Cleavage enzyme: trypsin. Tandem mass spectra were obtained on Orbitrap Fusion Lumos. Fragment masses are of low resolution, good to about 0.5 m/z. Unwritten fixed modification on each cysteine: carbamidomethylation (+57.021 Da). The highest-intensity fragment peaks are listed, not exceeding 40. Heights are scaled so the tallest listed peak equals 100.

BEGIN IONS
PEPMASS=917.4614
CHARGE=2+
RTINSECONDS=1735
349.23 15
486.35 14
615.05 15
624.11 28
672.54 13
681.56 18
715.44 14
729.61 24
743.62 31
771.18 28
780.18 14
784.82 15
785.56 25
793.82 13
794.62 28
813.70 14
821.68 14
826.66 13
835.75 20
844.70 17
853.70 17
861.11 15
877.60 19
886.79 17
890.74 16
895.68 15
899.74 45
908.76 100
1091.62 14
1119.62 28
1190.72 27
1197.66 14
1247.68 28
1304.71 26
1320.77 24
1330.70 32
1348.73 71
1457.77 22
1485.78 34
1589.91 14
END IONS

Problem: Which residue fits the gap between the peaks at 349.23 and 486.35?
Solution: Delta = 137.12; match: histidine (H) (residue mass 137.06).

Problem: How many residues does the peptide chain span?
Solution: 16 residues in total.

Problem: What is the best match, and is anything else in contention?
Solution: LMLDDERFVAGTHTTK [0.99]

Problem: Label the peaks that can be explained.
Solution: 908.76: precursor-H2O^2 | 1348.73: b12 | 1485.78: b13 | 1330.70: b12-H2O | 743.62: b13^2 | 1247.68: b11 | 1119.62: b9 | 624.11: y11^2 | 1190.72: b10 | 1457.77: a13 | 681.56: y12^2 | 844.70: b15^2 | 861.11: y15^2 | 349.23: y3 | 615.05: y11-H2O^2 | 715.44: y7 | 1091.62: a9 | 486.35: y4 | 1589.91: y14 | 672.54: y12-H2O^2

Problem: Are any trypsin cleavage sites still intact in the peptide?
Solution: Yes, 1: after R7.